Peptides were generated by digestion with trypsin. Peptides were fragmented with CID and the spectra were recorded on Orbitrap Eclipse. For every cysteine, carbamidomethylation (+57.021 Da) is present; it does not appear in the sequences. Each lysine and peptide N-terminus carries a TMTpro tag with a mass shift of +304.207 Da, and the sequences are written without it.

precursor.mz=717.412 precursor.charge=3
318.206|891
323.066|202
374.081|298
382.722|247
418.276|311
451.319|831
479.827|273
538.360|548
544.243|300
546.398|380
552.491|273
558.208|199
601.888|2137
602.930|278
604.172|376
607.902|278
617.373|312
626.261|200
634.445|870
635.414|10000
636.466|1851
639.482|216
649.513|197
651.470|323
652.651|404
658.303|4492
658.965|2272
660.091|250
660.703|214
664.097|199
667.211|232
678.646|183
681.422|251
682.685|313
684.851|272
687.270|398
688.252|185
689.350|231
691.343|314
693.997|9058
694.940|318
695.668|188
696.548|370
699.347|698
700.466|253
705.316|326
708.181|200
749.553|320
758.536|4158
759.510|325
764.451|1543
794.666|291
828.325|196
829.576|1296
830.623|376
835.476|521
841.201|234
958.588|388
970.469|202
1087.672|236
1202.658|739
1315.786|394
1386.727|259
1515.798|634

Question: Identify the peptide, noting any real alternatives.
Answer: {"LQLGIEEDLAEPSK": 0.99}

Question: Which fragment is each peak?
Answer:
y3^2	318.21
y4^2	382.72
y1	451.32
y2	538.36
y3-H2O	617.37
y3	635.41
y4	764.45
b5	829.58
y5	835.48
b6	958.59
b7	1087.67
b8	1202.66
b9	1315.79
b10	1386.73
b11	1515.80

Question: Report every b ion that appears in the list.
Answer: b5, b6, b7, b8, b9, b10 and b11.

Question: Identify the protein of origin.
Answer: Ubiquitin carboxyl-terminal hydrolase 48 (USP48, Q86UV5), residues 382 to 395.

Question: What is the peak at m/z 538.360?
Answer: m/z: 538.360 | Ion: y2 | Description: the last 2 residues (SK), charge 1+

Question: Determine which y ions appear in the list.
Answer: y1, y2, y3, y4 and y5.